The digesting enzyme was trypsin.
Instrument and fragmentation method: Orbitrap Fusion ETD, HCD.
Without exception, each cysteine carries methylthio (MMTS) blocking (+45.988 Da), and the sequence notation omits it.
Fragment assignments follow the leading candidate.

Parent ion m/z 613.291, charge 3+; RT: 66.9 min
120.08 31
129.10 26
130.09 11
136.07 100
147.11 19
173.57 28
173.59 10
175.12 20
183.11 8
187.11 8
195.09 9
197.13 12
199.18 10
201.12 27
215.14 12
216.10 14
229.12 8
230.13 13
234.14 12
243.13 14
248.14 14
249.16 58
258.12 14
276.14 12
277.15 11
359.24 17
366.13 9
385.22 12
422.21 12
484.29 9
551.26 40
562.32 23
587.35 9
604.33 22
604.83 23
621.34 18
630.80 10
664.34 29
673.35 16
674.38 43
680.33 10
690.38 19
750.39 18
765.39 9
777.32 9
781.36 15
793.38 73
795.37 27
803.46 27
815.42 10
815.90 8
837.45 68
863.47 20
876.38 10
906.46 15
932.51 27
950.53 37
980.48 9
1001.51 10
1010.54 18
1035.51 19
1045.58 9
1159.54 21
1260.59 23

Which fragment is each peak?
y1	147.11
y3	385.22
y4	484.29
y5	621.34
y6	750.39
y7	863.47
y8	1010.54
y9	1159.54
y10	1260.59
y10++	630.80
y11++	680.33
y13++	781.36
b2	277.15
y1-H2O	129.10
y1-NH3	130.09
y5-NH3	604.33
a2	249.16
internal-YSD	366.13
immonium F	120.08
immonium Y	136.07

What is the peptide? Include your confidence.
1. IYSDVTCFLEHVTHK, probability 99%

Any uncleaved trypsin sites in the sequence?
Count: 0.

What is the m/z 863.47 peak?
m/z 863.47 represents y7, namely the last 7 residues (LEHVTHK), charge 1+.

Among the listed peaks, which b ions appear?
b2.